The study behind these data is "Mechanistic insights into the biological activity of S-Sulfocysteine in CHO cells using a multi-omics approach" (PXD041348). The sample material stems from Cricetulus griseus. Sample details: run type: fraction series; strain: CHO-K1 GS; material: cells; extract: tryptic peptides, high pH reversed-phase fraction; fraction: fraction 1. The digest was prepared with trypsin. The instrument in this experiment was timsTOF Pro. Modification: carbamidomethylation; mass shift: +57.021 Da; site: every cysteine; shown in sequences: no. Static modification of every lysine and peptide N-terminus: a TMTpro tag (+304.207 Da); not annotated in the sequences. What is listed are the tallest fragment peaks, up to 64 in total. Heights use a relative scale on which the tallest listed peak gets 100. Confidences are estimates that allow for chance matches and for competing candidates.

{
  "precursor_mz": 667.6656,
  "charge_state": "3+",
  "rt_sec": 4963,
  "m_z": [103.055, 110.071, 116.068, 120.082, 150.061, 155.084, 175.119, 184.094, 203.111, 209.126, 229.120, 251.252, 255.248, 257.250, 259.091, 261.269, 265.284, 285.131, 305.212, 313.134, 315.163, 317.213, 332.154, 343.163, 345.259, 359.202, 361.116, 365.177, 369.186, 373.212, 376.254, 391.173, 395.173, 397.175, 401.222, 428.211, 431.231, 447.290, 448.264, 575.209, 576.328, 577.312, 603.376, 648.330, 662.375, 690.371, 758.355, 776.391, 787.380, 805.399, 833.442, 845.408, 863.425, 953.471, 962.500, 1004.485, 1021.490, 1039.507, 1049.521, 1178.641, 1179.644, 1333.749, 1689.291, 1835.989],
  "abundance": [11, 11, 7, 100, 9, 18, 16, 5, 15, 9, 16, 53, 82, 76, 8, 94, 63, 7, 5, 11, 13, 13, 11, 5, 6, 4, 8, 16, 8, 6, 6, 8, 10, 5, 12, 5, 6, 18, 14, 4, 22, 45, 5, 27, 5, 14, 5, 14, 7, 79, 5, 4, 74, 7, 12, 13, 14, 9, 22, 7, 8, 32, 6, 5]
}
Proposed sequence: AAENDFSVSQAEVSSR
Conf.: near certain
Elemental formula: C77[13C]7H134N22[15N]2O32; Error: -1.1 ppm; Cleavages seen: 11 of 15; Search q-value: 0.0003; Measured neutral mass: 1999.975 Da; Peptide ends: one end was not made by the enzyme
Annotation: 175.12 is y1, 648.33 is y6, 776.39 is y7, 863.43 is y8, 962.50 is y9, 1049.52 is y10, 376.25 is b1, 447.29 is b2, 576.33 is b3, 690.37 is b4, 805.40 is b5, 1039.51 is b7, 332.15 is y3-NH3, 431.23 is y4-NH3, 845.41 is y8-H2O, 787.38 is b5-H2O, 1021.49 is b7-H2O, 662.38 is a4, 428.21 is int QAEV, 120.08 is imm F, 305.21 is tag ion